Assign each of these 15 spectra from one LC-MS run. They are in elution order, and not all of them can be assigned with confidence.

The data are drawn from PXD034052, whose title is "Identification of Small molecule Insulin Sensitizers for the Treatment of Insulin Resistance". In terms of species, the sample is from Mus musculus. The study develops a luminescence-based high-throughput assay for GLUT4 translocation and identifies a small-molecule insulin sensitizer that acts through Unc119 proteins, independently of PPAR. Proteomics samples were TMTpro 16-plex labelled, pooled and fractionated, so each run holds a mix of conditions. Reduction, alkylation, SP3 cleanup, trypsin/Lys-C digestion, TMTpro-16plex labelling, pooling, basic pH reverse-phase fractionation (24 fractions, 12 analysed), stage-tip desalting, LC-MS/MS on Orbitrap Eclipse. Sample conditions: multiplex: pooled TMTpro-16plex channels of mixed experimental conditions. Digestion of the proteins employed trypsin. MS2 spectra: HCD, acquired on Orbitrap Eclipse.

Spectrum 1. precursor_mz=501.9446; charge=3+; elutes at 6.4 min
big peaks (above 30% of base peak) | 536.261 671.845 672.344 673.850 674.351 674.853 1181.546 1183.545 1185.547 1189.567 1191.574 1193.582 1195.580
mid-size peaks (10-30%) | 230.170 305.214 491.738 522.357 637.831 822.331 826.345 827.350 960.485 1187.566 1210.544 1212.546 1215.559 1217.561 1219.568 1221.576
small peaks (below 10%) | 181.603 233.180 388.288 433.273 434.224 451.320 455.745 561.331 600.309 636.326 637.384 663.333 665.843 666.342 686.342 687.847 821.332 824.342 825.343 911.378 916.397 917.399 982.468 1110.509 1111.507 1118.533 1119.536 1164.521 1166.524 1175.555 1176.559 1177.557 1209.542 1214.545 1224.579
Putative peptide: no confident match

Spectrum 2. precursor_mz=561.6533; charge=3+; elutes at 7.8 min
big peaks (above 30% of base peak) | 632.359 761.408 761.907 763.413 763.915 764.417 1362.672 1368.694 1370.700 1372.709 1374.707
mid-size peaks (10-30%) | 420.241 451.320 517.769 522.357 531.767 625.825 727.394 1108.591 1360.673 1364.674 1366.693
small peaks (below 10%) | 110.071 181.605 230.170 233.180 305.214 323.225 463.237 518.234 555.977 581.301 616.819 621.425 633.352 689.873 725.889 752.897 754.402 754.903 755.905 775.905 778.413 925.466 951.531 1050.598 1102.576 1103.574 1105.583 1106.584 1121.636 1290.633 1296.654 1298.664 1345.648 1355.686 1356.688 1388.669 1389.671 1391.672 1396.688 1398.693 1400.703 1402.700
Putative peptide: none found

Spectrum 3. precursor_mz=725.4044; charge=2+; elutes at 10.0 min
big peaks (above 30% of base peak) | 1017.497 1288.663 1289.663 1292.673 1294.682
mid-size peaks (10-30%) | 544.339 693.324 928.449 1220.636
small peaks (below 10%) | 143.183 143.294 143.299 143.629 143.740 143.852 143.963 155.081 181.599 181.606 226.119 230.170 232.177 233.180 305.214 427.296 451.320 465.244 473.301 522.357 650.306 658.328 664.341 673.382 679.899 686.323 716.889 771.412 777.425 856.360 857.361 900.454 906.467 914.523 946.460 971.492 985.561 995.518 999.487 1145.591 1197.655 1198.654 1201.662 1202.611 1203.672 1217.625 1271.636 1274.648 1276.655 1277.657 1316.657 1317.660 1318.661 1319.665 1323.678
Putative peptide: (tmtpro)-C(cam)AQIEAK(tmtpro) plus a sodium ion in place of a proton (+21.982 Da), site not determined, low
Fragment annotation: {"305.214": "tag ion", "451.320": "y1", "465.244": "b1", "522.357": "y2", "664.341": "b3", "673.382": "y3", "716.889": "prec-NH3++", "777.425": "b4", "900.454": "a5", "914.523": "y5", "928.449": "b5", "971.492": "a6", "985.561": "y6", "999.487": "b6"}

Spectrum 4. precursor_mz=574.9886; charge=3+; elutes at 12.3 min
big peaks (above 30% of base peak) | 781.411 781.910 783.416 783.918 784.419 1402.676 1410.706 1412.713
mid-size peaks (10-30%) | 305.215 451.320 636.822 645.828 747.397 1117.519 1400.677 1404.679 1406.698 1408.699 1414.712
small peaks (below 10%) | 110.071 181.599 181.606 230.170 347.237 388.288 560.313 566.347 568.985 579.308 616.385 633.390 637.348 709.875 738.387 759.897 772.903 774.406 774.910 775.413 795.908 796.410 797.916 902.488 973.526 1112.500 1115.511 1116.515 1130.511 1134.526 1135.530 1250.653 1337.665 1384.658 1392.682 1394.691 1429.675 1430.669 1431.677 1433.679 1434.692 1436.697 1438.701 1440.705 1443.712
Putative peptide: not identified

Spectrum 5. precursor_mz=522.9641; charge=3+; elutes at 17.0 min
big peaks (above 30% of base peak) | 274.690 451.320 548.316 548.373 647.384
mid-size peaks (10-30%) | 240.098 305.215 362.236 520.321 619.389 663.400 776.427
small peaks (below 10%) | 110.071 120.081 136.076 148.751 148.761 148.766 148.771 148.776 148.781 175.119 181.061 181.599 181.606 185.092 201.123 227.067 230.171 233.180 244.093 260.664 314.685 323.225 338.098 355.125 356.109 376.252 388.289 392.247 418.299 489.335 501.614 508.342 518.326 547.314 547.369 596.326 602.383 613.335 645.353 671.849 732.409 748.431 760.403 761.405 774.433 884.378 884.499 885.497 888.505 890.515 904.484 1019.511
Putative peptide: (tmtpro)-GWVEQDPK(tmtpro), high
Explained intensity: 66%
Fragment annotation: {"244.093": "QD internal", "274.690": "y2++", "305.215": "tag ion", "362.236": "b1", "451.320": "y1", "520.321": "a2", "548.316": "b2", "548.373": "y2", "619.389": "a3", "647.384": "b3", "663.400": "y3", "748.431": "a4", "774.433": "y4-NH3", "776.427": "b4", "904.484": "b5", "1019.511": "b6"}

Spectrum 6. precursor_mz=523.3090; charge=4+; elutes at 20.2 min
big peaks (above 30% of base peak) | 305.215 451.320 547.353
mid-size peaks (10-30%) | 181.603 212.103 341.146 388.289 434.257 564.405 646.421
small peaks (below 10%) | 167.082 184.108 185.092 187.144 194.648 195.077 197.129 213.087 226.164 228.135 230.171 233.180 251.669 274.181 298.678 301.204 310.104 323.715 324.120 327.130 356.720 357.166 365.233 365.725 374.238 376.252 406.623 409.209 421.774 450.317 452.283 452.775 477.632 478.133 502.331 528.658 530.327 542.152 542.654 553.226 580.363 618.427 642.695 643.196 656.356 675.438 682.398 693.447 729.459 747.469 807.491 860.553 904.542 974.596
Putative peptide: K(tmtpro)NVTLNPDPNEIK(tmtpro), high
Explained intensity: 68%
Fragment annotation: {"184.108": "NP-CO internal", "185.092": "PD-CO internal", "212.103": "NP internal", "213.087": "PD internal", "226.164": "y1++", "228.135": "LN internal", "274.181": "b2++", "305.215": "tag ion", "323.715": "b3++", "327.130": "NPD internal", "341.146": "PNE internal", "365.233": "b4-H2O++", "365.725": "b4-NH3++", "374.238": "b4++", "421.774": "b5-H2O++", "451.320": "y1", "452.775": "y5++", "530.327": "b2-NH3", "547.353": "b2", "553.226": "PDPNE internal", "564.405": "y2", "618.427": "a3", "646.421": "b3", "675.438": "y3-H2O", "693.447": "y3", "729.459": "b4-H2O", "747.469": "b4", "807.491": "y4", "860.553": "b5", "904.542": "y5", "974.596": "b6"}

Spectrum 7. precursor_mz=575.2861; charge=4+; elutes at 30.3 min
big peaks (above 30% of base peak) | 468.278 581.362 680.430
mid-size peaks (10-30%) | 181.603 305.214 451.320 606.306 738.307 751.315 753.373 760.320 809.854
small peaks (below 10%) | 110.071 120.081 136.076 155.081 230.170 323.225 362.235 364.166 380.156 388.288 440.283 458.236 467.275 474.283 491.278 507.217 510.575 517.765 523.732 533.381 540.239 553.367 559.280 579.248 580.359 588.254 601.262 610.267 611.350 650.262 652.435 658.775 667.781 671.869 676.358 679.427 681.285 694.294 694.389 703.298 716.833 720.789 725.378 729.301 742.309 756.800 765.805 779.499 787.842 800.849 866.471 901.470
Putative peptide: (tmtpro)-YLVVNADEGEPGTC(cam)K(tmtpro) + a calcium ion in place of two protons (+37.947 Da) (site open), fairly high
Fragment annotation: {"136.076": "Y immonium", "155.081": "PG internal", "305.214": "tag ion", "440.283": "a1", "451.320": "y1", "468.278": "b1", "553.367": "a2", "581.362": "b2", "601.262": "y8-H2O++", "610.267": "y8++", "611.350": "y2", "652.435": "a3", "658.775": "y9-H2O++", "667.781": "y9++", "680.430": "b3", "694.294": "y10-H2O++", "694.389": "y3-H2O", "703.298": "y10++", "751.315": "y11-H2O++", "760.320": "y11++", "779.499": "b4", "800.849": "y12-H2O++", "809.854": "y12++", "866.471": "y5"}

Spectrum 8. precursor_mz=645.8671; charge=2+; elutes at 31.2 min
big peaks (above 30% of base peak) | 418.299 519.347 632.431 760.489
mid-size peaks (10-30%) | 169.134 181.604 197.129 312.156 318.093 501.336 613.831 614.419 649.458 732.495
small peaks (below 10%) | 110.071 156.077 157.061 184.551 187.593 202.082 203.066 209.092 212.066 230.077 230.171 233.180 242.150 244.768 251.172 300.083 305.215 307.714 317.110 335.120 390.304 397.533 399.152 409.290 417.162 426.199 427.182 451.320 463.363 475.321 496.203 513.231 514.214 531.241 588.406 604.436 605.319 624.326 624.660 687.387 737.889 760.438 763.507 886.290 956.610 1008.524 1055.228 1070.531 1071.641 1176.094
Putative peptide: (tmtpro)-LTLQPVDNS, high
Explained intensity: 72%
Fragment annotation: {"169.134": "PV-CO internal", "197.129": "PV internal", "202.082": "y2-H2O", "203.066": "y2-NH3", "230.077": "DN internal", "242.150": "LQ internal", "305.215": "tag ion", "312.156": "PVD internal", "317.110": "y3-H2O", "318.093": "y3-NH3", "335.120": "y3", "390.304": "a1", "417.162": "y4-NH3", "418.299": "b1", "426.199": "PVDN internal", "501.336": "b2-H2O", "513.231": "y5-H2O", "514.214": "y5-NH3", "519.347": "b2", "531.241": "y5", "604.436": "a3", "614.419": "b3-H2O", "632.431": "b3", "732.495": "a4", "760.489": "b4", "956.610": "b6", "1071.641": "b7"}

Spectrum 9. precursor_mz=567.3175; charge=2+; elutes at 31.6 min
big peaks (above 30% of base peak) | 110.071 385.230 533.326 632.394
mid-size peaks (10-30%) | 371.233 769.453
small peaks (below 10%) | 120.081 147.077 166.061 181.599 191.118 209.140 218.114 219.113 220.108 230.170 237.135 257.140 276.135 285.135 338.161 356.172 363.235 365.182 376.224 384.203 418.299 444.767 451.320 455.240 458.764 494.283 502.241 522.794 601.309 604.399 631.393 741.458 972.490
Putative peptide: (tmtpro)-LDVHFAGA, high
Explained intensity: 93%
Fragment annotation: {"110.071": "H immonium", "120.081": "F immonium", "147.077": "y2", "191.118": "FA-CO internal", "209.140": "VH-CO internal", "218.114": "y3", "219.113": "FA internal", "237.135": "VH internal", "257.140": "HF-CO internal", "276.135": "FAG internal", "285.135": "HF internal", "356.172": "HFA internal", "365.182": "y4", "376.224": "b4-H2O++", "384.203": "VHF internal", "385.230": "b4++", "418.299": "b1", "455.240": "VHFA internal", "458.764": "b5++", "494.283": "b6++", "502.241": "y5", "522.794": "b7++", "533.326": "b2", "601.309": "y6", "604.399": "a3", "632.394": "b3", "741.458": "a4", "769.453": "b4"}

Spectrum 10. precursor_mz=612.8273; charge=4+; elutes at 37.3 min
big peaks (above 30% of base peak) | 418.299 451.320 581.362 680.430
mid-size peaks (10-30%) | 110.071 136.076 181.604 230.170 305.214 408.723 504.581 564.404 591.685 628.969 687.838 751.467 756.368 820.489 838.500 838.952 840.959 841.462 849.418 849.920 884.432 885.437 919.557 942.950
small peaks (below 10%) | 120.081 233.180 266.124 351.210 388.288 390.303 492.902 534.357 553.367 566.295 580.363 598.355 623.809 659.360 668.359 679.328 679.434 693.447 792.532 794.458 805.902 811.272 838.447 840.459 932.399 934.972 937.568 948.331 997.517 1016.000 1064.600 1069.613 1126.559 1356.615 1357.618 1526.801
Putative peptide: (tmtpro)-IYVASVHQDLSDDDIK(tmtpro) plus a sodium ion in place of a proton (+21.982 Da), site not determined, fairly high
Fragment annotation: {"110.071": "H immonium", "136.076": "Y immonium", "266.124": "HQ internal", "305.214": "tag ion", "390.303": "a1", "418.299": "b1", "451.320": "y1", "504.581": "y10+++", "553.367": "a2", "564.404": "y2", "566.295": "y7++", "581.362": "b2", "623.809": "y8++", "659.360": "b9++", "679.328": "y9-NH3++", "679.434": "y3", "680.430": "b3", "687.838": "y9++", "751.467": "b4", "756.368": "y10++", "794.458": "y4", "805.902": "y11++", "820.489": "b5-H2O", "838.500": "b5", "849.418": "y12++", "849.920": "y12++ isotope", "885.437": "b13++", "919.557": "b6-H2O", "937.568": "b6", "942.950": "b14++", "1016.000": "y15++"}

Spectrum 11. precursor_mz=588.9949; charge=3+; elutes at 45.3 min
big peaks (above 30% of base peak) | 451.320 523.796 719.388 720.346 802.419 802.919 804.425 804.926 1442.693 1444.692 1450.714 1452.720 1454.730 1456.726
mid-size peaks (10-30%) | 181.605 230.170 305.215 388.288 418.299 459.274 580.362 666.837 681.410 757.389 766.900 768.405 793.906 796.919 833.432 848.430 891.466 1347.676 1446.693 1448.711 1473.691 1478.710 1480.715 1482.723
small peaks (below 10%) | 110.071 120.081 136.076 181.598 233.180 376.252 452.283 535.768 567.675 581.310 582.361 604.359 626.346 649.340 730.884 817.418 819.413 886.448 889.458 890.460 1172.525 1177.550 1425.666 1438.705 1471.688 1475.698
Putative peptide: no peptide assigned

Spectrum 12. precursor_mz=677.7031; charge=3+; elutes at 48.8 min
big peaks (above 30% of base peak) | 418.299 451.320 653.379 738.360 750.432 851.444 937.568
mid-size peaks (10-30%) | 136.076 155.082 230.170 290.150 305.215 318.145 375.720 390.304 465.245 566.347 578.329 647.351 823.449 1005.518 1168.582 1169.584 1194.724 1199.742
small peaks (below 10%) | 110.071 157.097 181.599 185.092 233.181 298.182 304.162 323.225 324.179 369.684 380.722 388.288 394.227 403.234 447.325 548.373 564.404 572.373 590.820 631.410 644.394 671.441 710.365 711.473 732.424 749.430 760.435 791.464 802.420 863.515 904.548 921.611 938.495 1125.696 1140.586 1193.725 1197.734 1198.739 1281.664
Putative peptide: (tmtpro)-C(cam)LC(cam)LPGYIPSDK(tmtpro), high
Explained intensity: 62%
Fragment annotation: {"136.076": "Y immonium", "155.082": "PG internal", "157.097": "PS-CO internal", "185.092": "PS internal", "305.215": "tag ion", "318.145": "PGY internal", "375.720": "y4++", "451.320": "y1", "465.245": "b1", "566.347": "y2", "578.329": "b2", "653.379": "y3", "710.365": "a3", "732.424": "y4-H2O", "738.360": "b3", "750.432": "y4", "823.449": "a4", "851.444": "b4", "863.515": "y5", "1005.518": "b6", "1140.586": "a7", "1168.582": "b7", "1169.584": "b7 isotope", "1281.664": "b8"}

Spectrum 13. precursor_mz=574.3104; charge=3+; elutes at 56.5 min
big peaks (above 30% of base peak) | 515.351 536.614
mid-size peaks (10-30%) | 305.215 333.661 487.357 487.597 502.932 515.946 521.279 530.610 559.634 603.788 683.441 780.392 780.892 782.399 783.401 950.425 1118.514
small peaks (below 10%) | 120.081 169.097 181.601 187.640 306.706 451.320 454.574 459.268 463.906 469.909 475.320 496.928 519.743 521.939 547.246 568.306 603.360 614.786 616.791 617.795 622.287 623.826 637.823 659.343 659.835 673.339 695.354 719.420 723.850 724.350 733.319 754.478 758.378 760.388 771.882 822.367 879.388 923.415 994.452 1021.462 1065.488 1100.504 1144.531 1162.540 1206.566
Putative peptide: no peptide assigned

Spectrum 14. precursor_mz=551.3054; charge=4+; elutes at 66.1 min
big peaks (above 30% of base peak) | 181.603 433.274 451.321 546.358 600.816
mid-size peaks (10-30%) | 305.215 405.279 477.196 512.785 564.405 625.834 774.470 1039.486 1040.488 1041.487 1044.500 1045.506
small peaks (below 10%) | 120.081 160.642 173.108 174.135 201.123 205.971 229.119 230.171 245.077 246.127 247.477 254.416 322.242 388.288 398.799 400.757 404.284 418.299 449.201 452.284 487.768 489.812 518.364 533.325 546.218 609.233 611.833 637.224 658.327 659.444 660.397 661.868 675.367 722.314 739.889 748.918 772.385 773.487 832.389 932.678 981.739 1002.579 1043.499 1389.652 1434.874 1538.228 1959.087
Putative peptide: (tmtpro)-QLLDLDPEVEC(cam)LK(tmtpro) and a sodium ion in place of a proton (+21.982 Da), position not fixed by the fragments, fairly high
Fragment annotation: {"201.123": "LD-CO internal", "229.119": "LD internal", "305.215": "tag ion", "405.279": "a1", "433.274": "b1", "451.321": "y1", "477.196": "LDPE(na) internal", "518.364": "a2", "546.358": "b2", "564.405": "y2", "600.816": "y7++", "637.224": "PE(na)VEC(cam) internal", "658.327": "y8++", "659.444": "b3", "772.385": "y10++", "774.470": "b4", "1002.579": "b6"}

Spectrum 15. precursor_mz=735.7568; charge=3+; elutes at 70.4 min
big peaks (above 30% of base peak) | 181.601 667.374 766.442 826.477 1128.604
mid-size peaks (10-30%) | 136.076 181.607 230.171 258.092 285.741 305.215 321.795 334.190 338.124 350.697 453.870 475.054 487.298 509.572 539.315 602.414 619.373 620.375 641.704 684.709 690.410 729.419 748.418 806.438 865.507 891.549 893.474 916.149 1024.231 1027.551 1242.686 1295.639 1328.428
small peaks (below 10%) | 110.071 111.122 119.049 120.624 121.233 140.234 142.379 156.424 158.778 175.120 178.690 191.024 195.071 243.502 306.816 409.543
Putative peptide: (tmtpro)-SFQVVVLTNSPLEAQLR, high
Explained intensity: 38%
Fragment annotation: {"175.120": "y1", "305.215": "tag ion", "487.298": "y4", "539.315": "b2", "667.374": "b3", "729.419": "y6", "766.442": "b4", "826.477": "y7", "865.507": "b5", "1027.551": "y9", "1128.604": "y10"}